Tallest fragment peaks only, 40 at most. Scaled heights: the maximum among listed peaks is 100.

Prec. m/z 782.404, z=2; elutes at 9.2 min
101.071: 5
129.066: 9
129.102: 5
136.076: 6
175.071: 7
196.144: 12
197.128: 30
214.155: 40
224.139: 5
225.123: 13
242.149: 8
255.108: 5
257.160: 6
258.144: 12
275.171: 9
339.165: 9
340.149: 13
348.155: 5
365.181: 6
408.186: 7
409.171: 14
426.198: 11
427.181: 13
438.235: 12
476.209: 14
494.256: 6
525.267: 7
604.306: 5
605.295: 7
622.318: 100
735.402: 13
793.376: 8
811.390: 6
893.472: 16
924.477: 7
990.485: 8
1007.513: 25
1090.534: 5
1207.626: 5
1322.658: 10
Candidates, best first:
* QIDSINGTLPSYQK (very high)
Modified residues: none; Molecular formula: C68H110N18O24; Explained intensity: 79%; Neutral mass: 1562.793 Da
Explained peaks:
  622.318 y5
  214.155 a2
  1007.513 y9
  893.472 y8
  476.209 internal-PSYQ
  427.181 b4-NH3
  225.123 b2-NH3
  340.149 b3-NH3
  735.402 y6
  438.235 y3
  258.144 y2-NH3
  426.198 b4-H2O
  1322.658 y12
  339.165 b3-H2O
  275.171 y2
  990.485 y9-NH3
  242.149 b2
  924.477 b9-H2O
  605.295 y5-NH3
  525.267 y4
  136.076 immonium Y
  811.390 b8-H2O
  257.160 y2-H2O
  348.155 internal-PSY
  224.139 b2-H2O
  101.071 a1
  1207.626 y11
  604.306 y5-H2O
  129.102 y1-H2O

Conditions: The protease here was trypsin. The mass spectrometer was Orbitrap Fusion Lumos.